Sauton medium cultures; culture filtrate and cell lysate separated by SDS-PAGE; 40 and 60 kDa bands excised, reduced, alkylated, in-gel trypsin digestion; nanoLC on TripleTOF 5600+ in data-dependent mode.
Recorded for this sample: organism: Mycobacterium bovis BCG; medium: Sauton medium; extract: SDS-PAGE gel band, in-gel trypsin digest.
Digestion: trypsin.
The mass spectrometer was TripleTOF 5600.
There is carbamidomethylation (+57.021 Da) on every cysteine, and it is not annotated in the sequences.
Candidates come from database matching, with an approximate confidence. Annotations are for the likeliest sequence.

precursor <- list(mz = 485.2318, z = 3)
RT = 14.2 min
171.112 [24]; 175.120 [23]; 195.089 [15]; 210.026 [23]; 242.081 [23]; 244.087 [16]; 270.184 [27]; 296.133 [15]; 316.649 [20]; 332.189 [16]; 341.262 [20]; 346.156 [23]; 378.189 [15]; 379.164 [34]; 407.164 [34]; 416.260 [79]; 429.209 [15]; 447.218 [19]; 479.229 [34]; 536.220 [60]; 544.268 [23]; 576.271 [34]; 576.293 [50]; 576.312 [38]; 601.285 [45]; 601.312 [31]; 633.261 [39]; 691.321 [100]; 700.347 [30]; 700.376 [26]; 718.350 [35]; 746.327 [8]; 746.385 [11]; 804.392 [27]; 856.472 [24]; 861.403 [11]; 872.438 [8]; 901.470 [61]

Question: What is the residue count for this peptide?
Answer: Peptide length = 13 residues.

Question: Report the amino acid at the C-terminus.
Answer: R, that is, arginine.

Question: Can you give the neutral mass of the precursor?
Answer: Subtract 1.00728 from the m/z and multiply the result by 3: 1452.674 Da.

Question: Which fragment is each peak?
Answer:
y1	175.120
y4	416.260
y5	576.293
y6	691.321
y7	804.392
y8	901.470
b4-NH3	407.164
b5-NH3	536.220
b6-NH3	633.261
b6-H2O(2+)	316.649
prec-H2O(3+)	479.229
GH internal	195.089
TGH internal	296.133

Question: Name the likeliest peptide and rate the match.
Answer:
1. QTGHEPIDCGALR 0.99

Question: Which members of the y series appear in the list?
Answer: y1, y4, y5, y6, y7 and y8.

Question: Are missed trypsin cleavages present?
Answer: No missed sites.